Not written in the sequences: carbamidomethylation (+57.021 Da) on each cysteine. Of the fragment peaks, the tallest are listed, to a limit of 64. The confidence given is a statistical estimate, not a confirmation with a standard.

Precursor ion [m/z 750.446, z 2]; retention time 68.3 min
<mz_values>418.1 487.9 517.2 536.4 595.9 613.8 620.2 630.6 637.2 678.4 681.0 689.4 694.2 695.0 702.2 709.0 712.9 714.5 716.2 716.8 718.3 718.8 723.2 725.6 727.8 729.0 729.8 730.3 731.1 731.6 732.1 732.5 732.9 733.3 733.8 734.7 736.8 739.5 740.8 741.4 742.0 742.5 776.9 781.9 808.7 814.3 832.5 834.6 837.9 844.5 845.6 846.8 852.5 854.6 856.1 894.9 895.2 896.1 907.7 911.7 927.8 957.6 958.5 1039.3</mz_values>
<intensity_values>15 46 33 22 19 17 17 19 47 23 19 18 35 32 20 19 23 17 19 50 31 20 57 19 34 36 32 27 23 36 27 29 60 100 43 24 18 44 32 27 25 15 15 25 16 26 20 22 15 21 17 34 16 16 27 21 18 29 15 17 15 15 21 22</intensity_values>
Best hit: LGASTLLLTLNLDR (90%)
Modified residues: none
Monoisotopic mass: 1498.8719 Da
Backbone bonds with an ion: 5 of 13
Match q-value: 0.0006
Precursor neutral mass: 1498.877 Da
Order not fixed by the main ion series: G2-L6, T9-L10, N11-R14
Marked peaks: 731.6 -> y6 | 694.2 -> y13 2+ | 517.2 -> y4 | 741.4 -> precursor-H2O 2+ | 844.5 -> y7 | 852.5 -> b9-H2O | 957.6 -> y8

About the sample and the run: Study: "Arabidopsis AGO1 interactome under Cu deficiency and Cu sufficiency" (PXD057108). Material from Arabidopsis thaliana was analysed. The study searches for proteins interacting with ARGONAUTE 1 (AGO1) in Arabidopsis seedlings grown under copper deficiency or copper sufficiency. Twin-Strep-tagged AGO1 complexes from independent transgenic lines were affinity purified and identified by tandem MS, with a TST-GFP line as a control for nonspecific binding. The sample: strain: Col-0; material: seedlings; time: 12 days growth; extract: Strep-Tactin affinity purification of TST-AGO1 complexes. The proteins were cleaved with trypsin. Spectra were recorded on Orbitrap Fusion using CID fragmentation. MS2 resolution: low (0.5 m/z tolerance).